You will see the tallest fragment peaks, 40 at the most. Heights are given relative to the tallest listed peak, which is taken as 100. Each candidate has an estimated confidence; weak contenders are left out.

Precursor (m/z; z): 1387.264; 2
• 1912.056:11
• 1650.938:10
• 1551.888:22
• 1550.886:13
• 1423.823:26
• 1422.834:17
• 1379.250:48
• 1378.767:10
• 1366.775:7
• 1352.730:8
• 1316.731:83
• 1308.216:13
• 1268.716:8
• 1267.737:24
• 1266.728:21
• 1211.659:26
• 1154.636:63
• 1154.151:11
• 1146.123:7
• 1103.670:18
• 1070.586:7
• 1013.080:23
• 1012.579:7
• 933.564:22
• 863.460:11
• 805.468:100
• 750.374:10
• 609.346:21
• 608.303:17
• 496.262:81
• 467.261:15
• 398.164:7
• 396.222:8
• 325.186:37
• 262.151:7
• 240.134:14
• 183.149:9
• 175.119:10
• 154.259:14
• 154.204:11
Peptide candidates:
  AAPINPADINFVQGVYGLKPVLPHSR: confident
Mods: none; Molecular formula: C128H201N35O34; Bonds covered: 14 of 25; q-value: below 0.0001; Protein match: enoyl-[acyl-carrier-protein] reductase (Amuc_1190, B2URD0); Organism: Akkermansia muciniphila; Precursor neutral mass: 2772.513 Da; Stretches of unproven order: A1-P3, I4-N5, P6-D8, N10-V12, G14-V15, G17-L18, P20-V21, P23-H24
Interpreted peaks: 175.119 y1 | 240.134 b3 | 262.151 y2 | 325.186 internal PIN | 396.222 internal APIN | 398.164 internal NPAD | 467.261 b5 | 496.262 y4 | 608.303 internal PINPAD | 609.346 y5 | 750.374 b8 | 805.468 y7 | 863.460 b9 | 933.564 y8 | 1012.579 y18^2+ | 1103.670 y10 | 1266.728 y11 | 1267.737 y11 isotope | 1422.834 y13 | 1550.886 y14 | 1551.888 y14 isotope

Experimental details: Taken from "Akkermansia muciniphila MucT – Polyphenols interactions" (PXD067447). organism=Akkermansia muciniphila ATCC BAA-835. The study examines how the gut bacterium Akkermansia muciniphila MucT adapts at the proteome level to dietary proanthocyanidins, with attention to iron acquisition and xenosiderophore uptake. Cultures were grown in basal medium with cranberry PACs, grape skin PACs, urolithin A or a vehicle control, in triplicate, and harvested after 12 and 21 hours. Sample details: strain: MucT (ATCC BAA-835); material: cells; medium: basal medium; treatment: vehicle control; time: 21 h. The proteins were cleaved with trypsin. Acquisition: HCD on Orbitrap Exploris 480.